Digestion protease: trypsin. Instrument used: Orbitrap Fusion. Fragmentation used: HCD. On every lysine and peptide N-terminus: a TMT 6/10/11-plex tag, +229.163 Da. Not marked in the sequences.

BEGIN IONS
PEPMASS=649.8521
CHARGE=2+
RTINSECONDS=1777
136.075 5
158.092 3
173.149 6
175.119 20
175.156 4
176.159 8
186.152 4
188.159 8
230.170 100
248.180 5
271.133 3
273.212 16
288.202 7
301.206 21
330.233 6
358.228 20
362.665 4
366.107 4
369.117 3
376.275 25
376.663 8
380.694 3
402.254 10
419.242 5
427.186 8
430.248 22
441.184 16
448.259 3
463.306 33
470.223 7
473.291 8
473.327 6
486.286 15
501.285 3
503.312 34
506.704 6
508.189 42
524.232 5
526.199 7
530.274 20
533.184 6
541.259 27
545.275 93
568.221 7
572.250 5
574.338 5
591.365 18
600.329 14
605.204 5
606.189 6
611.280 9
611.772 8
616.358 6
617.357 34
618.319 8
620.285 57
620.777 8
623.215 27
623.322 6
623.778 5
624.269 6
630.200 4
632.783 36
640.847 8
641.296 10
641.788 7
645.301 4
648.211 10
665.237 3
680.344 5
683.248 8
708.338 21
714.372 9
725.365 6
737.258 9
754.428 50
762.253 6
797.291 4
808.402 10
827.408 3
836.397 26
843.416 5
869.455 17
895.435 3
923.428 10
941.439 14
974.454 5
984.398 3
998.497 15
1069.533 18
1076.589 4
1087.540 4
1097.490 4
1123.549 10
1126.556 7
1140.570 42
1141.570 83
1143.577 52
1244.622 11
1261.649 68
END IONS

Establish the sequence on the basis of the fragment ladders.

The precursor m/z of 649.8521 at charge 2+ translates to a neutral mass of 1297.690 Da.

We read the y series from the C-terminus, starting from water plus a proton (19.018):
y1 376.275: +357.257 = K(+229.16)
y2 463.306: +87.031 = S
y3 591.365: +128.059 = Q
y4 754.428: +163.063 = Y
y5 869.455: +115.027 = D
y6 998.497: +129.042 = E
Step from the final y ion to the whole peptide (MH+): 300.20 = A with the terminal +229.16

Series: b; read from: N-terminus; start: a proton (1.007):
b1 301.206: +300.199 = A with the terminal +229.16
b2 430.248: +129.042 = E
b3 545.275: +115.027 = D
b4 708.338: +163.063 = Y
b5 836.397: +128.059 = Q
b6 923.428: +87.031 = S
Remaining mass between the last b ion and MH+ - H2O: 357.26 = K(+229.16)

The matched peptide reads AEDYQSK and has a calculated mass of 1297.692 Da.

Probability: 99%
Fragment annotation: 376.275: y_1; 463.306: y_2; 591.365: y_3; 754.428: y_4; 869.455: y_5; 998.497: y_6; 301.206: b_1; 430.248: b_2; 545.275: b_3; 708.338: b_4; 836.397: b_5; 923.428: b_6; 574.338: y_3-NH3; 273.212: a_1; 402.254: a_2; 680.344: a_4; 808.402: a_5; 895.435: a_6; 640.847: p-H2O 2+; 136.075: immonium Y; 230.170: tag ion